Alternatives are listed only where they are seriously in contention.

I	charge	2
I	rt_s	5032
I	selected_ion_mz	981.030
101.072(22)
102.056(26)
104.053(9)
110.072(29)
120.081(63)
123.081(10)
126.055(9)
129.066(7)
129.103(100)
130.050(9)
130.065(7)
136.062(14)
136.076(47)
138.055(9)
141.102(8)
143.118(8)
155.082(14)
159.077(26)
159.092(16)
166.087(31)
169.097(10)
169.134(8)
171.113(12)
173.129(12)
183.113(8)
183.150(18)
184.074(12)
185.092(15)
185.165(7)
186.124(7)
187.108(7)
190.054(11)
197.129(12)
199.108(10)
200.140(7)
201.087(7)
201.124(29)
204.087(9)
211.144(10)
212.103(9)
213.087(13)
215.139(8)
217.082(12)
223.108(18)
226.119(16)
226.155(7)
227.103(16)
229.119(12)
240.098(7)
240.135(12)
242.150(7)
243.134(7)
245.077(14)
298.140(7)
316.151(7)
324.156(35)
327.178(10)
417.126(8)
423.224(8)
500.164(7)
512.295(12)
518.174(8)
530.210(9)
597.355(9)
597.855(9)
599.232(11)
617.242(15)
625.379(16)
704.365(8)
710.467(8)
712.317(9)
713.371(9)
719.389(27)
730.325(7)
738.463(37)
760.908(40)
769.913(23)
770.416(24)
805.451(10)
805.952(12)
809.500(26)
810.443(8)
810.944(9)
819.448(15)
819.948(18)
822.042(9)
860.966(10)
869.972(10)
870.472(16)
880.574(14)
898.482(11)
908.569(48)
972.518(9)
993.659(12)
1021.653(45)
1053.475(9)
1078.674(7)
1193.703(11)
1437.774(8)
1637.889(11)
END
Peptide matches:
- (ac)-AGRGKLIAVIGDEDTVTGF (0.99)
Modifications: acetylation on the N-terminus | Formula: C86H141N23O29 | Theoretical neutral mass: 1960.0266 Da | Explained intensity: 46% | Protein match: V-type proton ATPase subunit F (Atp6v1f, Q9D1K2) | Position in protein: 2-20 | Species: Mus musculus | Measured neutral mass: 1960.045 Da | Residues the ladder does not order: A1-R3, G4-K5, E13-D14
Fragment ions: 120.08 = imm. F, 908.57 = b9, 1021.65 = b10, 760.91 = b15-H2O++, 738.46 = b7, 324.16 = y3, 166.09 = y1, 719.39 = b14++, 102.06 = imm. E, 809.50 = b8, 770.42 = b15++ isotope, 769.91 = b15++, 223.11 = y2, 819.95 = b16++ isotope, 625.38 = b6, 870.47 = b17++ isotope, 819.45 = b16++, 880.57 = a9, 512.30 = b5, 993.66 = a10, 898.48 = b18++, 1637.89 = b16, 1193.70 = b12, 869.97 = b17++, 327.18 = b3, 860.97 = b17-H2O++, 597.86 = b12++ isotope, 1053.48 = y10, 597.36 = b12++, 810.94 = b16-H2O++ isotope, 710.47 = a7, 423.22 = y4, 1437.77 = b14, 810.44 = b16-H2O++, 417.13 = internal-GDED, 298.14 = internal-DTV-H2O, 316.15 = internal-DTV, 1078.67 = b11

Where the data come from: This sample is of Mus musculus origin. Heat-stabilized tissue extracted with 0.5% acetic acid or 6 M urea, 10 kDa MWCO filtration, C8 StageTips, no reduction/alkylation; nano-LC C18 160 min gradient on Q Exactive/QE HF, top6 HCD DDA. Recorded for this sample: material: brain; strain: C57BL/KS; genotype: Lepr db/+; health: lean control; time: age 15 weeks. Digestion: none; peptides measured without protease treatment. Peptides were fragmented with HCD.